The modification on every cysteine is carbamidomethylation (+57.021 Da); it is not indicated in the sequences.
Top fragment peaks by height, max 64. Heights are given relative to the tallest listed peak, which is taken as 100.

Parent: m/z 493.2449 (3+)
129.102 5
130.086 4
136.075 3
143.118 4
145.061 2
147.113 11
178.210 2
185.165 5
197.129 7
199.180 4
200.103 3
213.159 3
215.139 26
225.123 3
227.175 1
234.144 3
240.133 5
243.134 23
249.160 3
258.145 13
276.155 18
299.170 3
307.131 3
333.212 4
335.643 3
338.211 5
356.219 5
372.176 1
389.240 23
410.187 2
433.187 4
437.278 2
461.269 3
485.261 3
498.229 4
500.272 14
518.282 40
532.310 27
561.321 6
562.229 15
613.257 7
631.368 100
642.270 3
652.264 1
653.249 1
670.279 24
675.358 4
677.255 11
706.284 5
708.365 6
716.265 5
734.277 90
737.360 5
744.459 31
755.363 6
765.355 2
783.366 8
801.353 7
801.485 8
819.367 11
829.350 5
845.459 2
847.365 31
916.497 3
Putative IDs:
1. M(+15.99)REEN(+0.98)GIIEIEK: confident, 99%
Monoisotopic mass: 1476.7130 Da | Precursor mass error: -0.1 ppm | Explained intensity: 80% | Cleavages seen: 9 of 11 | From protein: Glutamine synthetase (LOC113496121, A0A7E5VRZ6) | Location: 291-302 | Species: Trichoplusia ni | Neutral mass: 1476.713 Da | Order not shown by the fragments: M1-E3
Peak labels:
y1-H2O	129.102
y1-NH3	130.086
y1	147.113
int(II-CO)	199.180
int(IE-CO)	215.139
int(IE-H2O)	225.123
int(II)	227.175
int(IE)	243.134
y2-H2O	258.145
y2	276.155
int(IIE-H2O)	338.211
int(IIE)	356.219
int(EIE)	372.176
y3	389.240
b3	433.187
int(IEIE)	485.261
b4-CH4SO	498.229
y4-H2O	500.272
y4	518.282
b4	562.229
b5-CH4SO	613.257
y5	631.368
b6-CH4SO	670.279
b5	677.255
a6	706.284
b6-H2O	716.265
b6	734.277
y6	744.459
b7-CH4SO	783.366
a7	819.367
b7-H2O	829.350
b7	847.365
y8	916.497

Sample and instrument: The study's record names Spodoptera frugiperda and Trichoplusia ni. Conditions of this sample: strain: High Five; material: cells; extract: tryptic peptides, high pH reversed-phase prefractionated; method: MaxQuant Andromeda peak list, HCD FTMS. The digesting enzyme was trypsin. Multiply charged fragments may be listed at their singly charged m/z, since the data were charge-deconvoluted.